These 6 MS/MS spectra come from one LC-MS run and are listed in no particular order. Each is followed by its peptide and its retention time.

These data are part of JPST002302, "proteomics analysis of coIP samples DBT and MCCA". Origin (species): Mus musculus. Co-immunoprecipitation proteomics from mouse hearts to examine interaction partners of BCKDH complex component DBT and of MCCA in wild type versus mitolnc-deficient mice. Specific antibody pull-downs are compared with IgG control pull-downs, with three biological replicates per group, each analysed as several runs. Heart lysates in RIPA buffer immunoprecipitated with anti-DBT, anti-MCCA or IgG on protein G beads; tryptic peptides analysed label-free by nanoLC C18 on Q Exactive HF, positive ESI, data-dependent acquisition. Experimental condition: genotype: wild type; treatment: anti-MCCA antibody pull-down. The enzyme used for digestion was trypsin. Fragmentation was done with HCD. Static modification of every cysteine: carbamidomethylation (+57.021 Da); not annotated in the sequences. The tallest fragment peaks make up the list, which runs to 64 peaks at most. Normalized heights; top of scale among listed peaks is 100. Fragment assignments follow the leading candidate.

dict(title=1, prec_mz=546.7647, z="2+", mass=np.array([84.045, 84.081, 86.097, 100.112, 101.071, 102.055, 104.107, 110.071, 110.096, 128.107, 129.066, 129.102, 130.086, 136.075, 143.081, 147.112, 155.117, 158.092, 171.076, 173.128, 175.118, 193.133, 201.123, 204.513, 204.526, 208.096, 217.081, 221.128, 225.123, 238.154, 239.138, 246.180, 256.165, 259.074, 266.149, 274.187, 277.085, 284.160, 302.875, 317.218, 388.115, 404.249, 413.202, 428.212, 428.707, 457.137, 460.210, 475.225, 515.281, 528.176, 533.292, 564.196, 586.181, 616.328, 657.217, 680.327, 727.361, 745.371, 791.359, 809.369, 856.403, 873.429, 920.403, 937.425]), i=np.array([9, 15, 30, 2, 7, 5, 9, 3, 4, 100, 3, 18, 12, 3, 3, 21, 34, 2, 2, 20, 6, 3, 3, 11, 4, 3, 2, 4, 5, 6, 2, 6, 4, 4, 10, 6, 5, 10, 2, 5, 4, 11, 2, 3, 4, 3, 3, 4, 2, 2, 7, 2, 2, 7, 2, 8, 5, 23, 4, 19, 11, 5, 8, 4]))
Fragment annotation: y_1 +K 147.11, y_2 +V 246.18, y_3 +A 317.22, y_4 +S 404.25, y_5 +E 533.29, y_6 +M(ox) 680.33, y_7 +E 809.37, y_8 +Q 937.43, b_2 +(ac)-LQ 284.16, b_3 +E 413.20, y_1-H2O 129.10, y_1-NH3 130.09, y_5-H2O 515.28, y_6-CH4SO 616.33, y_7-CH4SO 745.37, y_7-H2O 791.36, y_8-CH4SO 873.43, y_8-NH3 920.40, y_8-H2O^2+ 460.21, b_2-H2O 266.15, a_1 128.11, a_2 256.17, int ES 217.08, int EM(ox)-H2O 259.07, int EM(ox) 277.09, immonium E-H2O 84.05, immonium K-NH3 84.08, immonium L/I 86.10, immonium Q 101.07, immonium E 102.06
Interpretation: (ac)-LQEM(ox)ESAVK (0.85)
Eluted at 10.1 min

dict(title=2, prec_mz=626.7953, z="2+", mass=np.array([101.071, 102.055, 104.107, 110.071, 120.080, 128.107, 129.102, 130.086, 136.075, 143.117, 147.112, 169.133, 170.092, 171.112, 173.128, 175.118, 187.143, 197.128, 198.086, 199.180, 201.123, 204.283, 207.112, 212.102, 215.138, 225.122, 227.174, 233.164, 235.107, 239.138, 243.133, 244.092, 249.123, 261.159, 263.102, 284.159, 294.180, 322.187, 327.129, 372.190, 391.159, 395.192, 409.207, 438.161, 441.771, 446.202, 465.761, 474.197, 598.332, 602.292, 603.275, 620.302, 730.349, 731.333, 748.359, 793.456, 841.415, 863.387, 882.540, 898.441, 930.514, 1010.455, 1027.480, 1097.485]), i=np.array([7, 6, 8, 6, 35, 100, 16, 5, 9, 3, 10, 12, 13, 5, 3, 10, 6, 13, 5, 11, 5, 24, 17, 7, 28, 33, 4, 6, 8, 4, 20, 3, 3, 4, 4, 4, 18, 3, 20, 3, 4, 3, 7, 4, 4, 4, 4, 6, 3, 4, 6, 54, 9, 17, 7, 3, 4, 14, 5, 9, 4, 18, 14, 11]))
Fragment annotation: y_1 +K 147.11, y_2 +F 294.18, y_3 +D 409.21, y_5 +PN 620.30, y_6 +Q 748.36, y_7 +D 863.39, y_8 +F 1010.46, y_9 +S 1097.49, b_2 +(ac)-LS 243.13, y_1-H2O 129.10, y_1-NH3 130.09, y_5-H2O 602.29, y_5-NH3 603.28, y_6-NH3 731.33, b_2-H2O 225.12, b_3-H2O 372.19, a_1 128.11, a_2 215.14, int SF-CO 207.11, int PN 212.10, int SF 235.11, int DQ 244.09, int FD 263.10, int PND 327.13, int FDQ 391.16, int PNDF 474.20, immonium Q 101.07, immonium F 120.08
Interpretation: (ac)-LSFDQPNDFK (0.85)
Eluted at 25.1 min

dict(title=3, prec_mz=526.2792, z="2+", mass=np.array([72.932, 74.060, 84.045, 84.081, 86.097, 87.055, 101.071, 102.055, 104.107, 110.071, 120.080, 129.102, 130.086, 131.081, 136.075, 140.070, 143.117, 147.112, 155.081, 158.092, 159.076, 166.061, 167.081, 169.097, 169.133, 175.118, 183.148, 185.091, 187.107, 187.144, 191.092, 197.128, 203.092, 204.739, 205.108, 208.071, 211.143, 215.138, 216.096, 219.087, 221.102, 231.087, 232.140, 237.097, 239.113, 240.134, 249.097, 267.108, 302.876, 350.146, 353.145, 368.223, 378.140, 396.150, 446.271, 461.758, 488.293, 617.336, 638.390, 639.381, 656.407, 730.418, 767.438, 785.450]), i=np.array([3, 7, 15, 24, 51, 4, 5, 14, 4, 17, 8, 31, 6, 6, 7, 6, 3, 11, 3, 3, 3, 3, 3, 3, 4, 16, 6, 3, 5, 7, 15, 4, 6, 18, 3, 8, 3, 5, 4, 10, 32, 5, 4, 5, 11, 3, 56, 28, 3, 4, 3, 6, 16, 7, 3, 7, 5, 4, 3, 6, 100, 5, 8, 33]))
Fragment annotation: y_1 +R 175.12, y_2 +G 232.14, y_4 +TL 446.27, y_6 +PL 656.41, y_7 +E 785.45, y_8^2+ +H 461.76, b_2 +(ac)-SH 267.11, b_3 +E 396.15, y_1-NH3 158.09, y_6-H2O 638.39, y_6-NH3 639.38, y_7-H2O 767.44, b_2-H2O 249.10, b_3-H2O 378.14, a_1 102.06, a_2 239.11, int PL-CO 183.15, int LT-CO 187.14, int LT-H2O 197.13, int PL 211.14, int LT 215.14, immonium T 74.06, immonium E-H2O 84.05, immonium L/I 86.10, immonium H 110.07
Interpretation: (ac)-SHEPLTLGR (0.90)
Eluted at 13.8 min

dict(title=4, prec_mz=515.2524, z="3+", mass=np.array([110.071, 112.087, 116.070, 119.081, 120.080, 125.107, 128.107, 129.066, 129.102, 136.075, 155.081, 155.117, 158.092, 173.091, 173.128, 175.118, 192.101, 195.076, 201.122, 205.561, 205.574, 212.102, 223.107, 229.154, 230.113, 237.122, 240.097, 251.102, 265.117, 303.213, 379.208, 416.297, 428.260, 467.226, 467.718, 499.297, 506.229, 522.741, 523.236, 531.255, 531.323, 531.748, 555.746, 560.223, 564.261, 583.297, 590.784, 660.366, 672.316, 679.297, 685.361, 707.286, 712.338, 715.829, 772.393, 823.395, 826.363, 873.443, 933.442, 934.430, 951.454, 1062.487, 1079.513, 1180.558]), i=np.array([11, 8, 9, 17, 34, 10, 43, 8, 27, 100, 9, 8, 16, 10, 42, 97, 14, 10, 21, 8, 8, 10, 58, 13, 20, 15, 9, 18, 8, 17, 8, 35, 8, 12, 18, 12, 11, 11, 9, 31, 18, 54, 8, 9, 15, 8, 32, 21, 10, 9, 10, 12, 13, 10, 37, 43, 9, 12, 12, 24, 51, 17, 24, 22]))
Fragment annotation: y_1 +R 175.12, y_2 +K 303.21, y_3 +L 416.30, y_4 +D 531.32, y_5 +E 660.37, y_6 +M(diox) 823.40, y_7 +Q 951.45, y_8 +Q 1079.51, y_9 +T 1180.56, y_9^2+ 590.78, y_10^2+ +Y 672.32, y_11^2+ +S 715.83, b_2 +LS 201.12, y_1-NH3 158.09, y_7-H2O 933.44, y_7-NH3 934.43, y_7-H2O^2+ 467.23, y_7-NH3^2+ 467.72, y_8-NH3 1062.49, y_8-H2O^2+ 531.26, y_8-NH3^2+ 531.75, a_2 173.13, int TQ-H2O 212.10, int SY-CO 223.11, int TQ 230.11, int YT-CO 237.12, int SY 251.10, int YT 265.12, immonium R-NH3 112.09, immonium Y 136.08
Interpretation: LSYTQQM(diox)EDLKR (0.90)
Eluted at 12.2 min

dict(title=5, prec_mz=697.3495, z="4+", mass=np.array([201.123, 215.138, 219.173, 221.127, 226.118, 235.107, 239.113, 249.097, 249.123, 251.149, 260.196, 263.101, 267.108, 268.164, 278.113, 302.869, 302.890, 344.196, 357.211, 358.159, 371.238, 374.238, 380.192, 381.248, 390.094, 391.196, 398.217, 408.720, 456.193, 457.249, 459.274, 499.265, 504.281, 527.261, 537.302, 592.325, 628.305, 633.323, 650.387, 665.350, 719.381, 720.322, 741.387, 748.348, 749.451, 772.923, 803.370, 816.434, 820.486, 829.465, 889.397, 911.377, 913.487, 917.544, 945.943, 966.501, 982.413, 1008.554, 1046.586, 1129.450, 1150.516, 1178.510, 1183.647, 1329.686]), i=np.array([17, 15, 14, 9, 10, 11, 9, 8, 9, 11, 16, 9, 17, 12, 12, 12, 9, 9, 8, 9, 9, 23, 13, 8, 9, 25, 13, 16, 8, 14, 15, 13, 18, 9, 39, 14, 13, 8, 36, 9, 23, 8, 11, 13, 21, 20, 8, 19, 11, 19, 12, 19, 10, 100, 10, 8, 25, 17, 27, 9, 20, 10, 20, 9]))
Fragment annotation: y_2 +LK 260.20, y_3 +N 374.24, y_4 +Y 537.30, y_5 +L 650.39, y_6 +V 749.45, y_7 +A 820.49, y_8 +P 917.54, y_8^2+ 459.27, y_9 +E 1046.59, y_10 +H 1183.65, y_10^2+ 592.33, y_13^2+ +TFL 772.92, y_14^2+ +L 829.47, b_2 +FD 263.10, b_3 +K 391.20, b_4 +I 504.28, b_5 +E 633.32, b_6 +D 748.35, b_7 +M(diox) 911.38, b_7^2+ 456.19, b_8 +A 982.41, b_9 +M(ox) 1129.45, y_3-NH3 357.21, a_2 235.11, int LT 215.14, int TF-CO 221.13, int HE-CO 239.11, int HE-H2O 249.10, int TF 249.12, int LH 251.15, int HE 267.11, int PAV 268.16, int YN 278.11, int IED 358.16, int LHE 380.19, int PAVL 381.25, int FLH 398.22, int TFLH 499.27, int FLHE 527.26
Interpretation: FDKIEDM(diox)AM(ox)LTFLHEPAVLYNLK (0.90)
Eluted at 34.1 min

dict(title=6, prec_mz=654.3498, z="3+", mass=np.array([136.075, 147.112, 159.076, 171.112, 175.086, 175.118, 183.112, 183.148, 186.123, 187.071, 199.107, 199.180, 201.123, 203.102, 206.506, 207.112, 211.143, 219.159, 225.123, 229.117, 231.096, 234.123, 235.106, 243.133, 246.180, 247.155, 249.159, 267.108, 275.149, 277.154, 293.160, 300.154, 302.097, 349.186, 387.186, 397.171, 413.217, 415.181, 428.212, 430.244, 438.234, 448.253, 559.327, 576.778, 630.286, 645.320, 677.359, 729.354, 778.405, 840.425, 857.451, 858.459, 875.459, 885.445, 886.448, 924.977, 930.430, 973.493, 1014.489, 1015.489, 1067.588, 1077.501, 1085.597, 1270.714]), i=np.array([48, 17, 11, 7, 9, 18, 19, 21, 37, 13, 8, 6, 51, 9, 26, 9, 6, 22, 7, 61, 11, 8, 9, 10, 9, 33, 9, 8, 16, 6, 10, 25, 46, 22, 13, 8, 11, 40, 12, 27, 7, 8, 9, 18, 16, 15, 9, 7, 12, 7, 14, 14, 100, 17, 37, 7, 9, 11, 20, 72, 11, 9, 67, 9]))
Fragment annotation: y_1 +K 147.11, y_2 +V 246.18, y_3 +W(ox) 448.25, y_5 +TQ 677.36, y_6 +T 778.41, y_7 +P 875.46, y_7^2+ 438.23, y_9 +PI 1085.60, y_11 +GK 1270.71, b_2 +ID 229.12, b_3 +A 300.15, b_4 +D 415.18, b_9 973.49, y_3-H2O 430.24, y_7-H2O 857.45, y_9-H2O 1067.59, b_4-H2O 397.17, a_2 201.12, a_4 387.19, int DA-CO 159.08, int PT-CO 171.11, int PI-CO 183.15, int GK 186.12, int DA 187.07, int PT 199.11, int TT 203.10, int PI 211.14, int IY-CO 249.16, int IY 277.15, int DAD 302.10, int YGK 349.19, int PTTQ 428.21, int PTTQW(ox) 630.29, int PTTQW(ox)V 729.35, immonium Y 136.08, y_7-H2O M+1 858.46
Interpretation: IDADIYGKPIPTTQW(ox)VK (0.90)
Eluted at 22.7 min